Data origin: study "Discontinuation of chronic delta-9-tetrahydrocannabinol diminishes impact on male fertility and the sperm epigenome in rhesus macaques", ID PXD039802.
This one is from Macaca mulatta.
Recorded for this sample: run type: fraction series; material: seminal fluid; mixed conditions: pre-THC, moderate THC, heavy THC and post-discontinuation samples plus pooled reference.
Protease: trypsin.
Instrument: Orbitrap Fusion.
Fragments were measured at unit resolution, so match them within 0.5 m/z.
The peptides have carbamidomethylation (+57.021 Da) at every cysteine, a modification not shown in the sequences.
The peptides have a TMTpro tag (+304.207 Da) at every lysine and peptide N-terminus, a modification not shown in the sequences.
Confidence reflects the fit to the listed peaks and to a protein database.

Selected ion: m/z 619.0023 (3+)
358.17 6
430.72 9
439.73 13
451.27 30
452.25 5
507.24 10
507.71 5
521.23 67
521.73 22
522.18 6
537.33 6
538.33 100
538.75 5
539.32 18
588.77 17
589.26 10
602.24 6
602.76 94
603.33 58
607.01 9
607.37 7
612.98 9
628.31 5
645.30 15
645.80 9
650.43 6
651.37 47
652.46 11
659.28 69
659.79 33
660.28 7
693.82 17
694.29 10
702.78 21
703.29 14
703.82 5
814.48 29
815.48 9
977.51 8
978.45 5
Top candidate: EGHSYYYISK
Confidence in the match: 99%
PTMs: only the fixed ones | Molecular formula: C74[13C]14H129N15[15N]4O24 | Calculated monoisotopic mass: 1853.9809 Da | Share of listed intensity explained: 65% | Backbone bonds with an ion: 7 of 9 | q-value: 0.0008 | Residues the ladder does not order: E1-H3
Marked peaks:
mz,ion
451.27,y1
538.33,y2
651.37,y3
814.48,y4
977.51,y5
628.31,b3
358.17,b4(2+)
439.73,b5(2+)
521.23,b6(2+)
602.76,b7(2+)
659.28,b8(2+)
430.72,b5-H2O(2+)
650.43,b8-H2O(2+)
693.82,b9-H2O(2+)
612.98,parent-H2O(3+)
452.25,y1+i
652.46,y3+i
815.48,y4+i
978.45,y5+i